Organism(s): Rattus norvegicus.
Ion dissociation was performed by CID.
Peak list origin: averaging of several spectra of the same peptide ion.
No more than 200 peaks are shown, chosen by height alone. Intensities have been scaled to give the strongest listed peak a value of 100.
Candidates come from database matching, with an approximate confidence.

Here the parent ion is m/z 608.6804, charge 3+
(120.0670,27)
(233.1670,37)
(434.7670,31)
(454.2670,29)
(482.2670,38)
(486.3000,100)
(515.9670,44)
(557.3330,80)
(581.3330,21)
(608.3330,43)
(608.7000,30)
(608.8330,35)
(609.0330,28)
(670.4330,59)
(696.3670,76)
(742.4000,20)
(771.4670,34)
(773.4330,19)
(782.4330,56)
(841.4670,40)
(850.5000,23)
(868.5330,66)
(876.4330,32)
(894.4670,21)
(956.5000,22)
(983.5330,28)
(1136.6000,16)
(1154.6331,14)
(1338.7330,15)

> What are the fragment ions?
  486.3000 y4
  557.3330 y5
  670.4330 y6
  771.4670 y7
  868.5330 y8
  434.7670 y8^2
  983.5330 y9
  782.4330 y15^2
  742.4000 b7
  841.4670 b8
  956.5000 b9
  1154.6331 b11
  1338.7330 b13
  850.5000 y8-18
  773.4330 y15-18^2
  1136.6000 b11-18
  233.1670 a2
  581.3330 internal PPSSLV

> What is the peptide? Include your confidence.
LFPPSSLVDPTLAPLTR (0.99)

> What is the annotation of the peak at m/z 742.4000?
That peak, m/z 742.4000, is b7: the first 7 residues (LFPPSSL), charge 1+.